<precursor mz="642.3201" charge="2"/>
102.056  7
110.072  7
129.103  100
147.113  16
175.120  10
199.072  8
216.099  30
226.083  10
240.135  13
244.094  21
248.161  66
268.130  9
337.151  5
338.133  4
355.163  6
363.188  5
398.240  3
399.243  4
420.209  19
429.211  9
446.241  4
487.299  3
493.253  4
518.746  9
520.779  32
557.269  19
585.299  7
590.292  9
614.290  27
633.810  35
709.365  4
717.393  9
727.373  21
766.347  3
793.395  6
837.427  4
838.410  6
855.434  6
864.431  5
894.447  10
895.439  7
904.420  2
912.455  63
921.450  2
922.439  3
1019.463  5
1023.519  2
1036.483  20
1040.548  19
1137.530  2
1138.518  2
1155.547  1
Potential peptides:
- NEKGQLGHGDTK (confidence 99%)
Formula: C52H86N18O20
Bond coverage: 11 of 11
From protein: Protein RCC2 (Rcc2, Q8BK67)
Species: Mus musculus
Order not fixed by the main ion series: none
Marked peaks:
- y1, 147.113
- y2, 248.161
- y3, 363.188
- y4, 420.209
- y6, 614.290
- y8, 855.434
- y9, 912.455
- y10, 1040.548
- y10(2+), 520.779
- y11(2+), 585.299
- b2, 244.094
- b4, 429.211
- b5, 557.269
- b7, 727.373
- b8, 864.431
- b9, 921.450
- b10, 1036.483
- b10(2+), 518.746
- b11, 1137.530
- y1-H2O, 129.103
- y8-H2O, 837.427
- y8-NH3, 838.410
- y9-H2O, 894.447
- y10-NH3, 1023.519
- b2-H2O, 226.083
- b3-NH3, 355.163
- b7-H2O, 709.365
- b9-NH3, 904.420
- b10-NH3, 1019.463
- a2, 216.099
- precursor-NH3(2+), 633.810
- immonium E, 102.056
- immonium H, 110.072

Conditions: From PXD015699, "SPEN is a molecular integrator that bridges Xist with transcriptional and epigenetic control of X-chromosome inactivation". Organism of origin: Mus musculus. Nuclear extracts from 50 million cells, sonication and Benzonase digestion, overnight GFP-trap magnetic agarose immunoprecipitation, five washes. Recorded for this sample: material: nuclear extract; extract: GFP-trap immunoprecipitate. Digestion protease: trypsin. Run on Q Exactive HF-X, fragmented with HCD.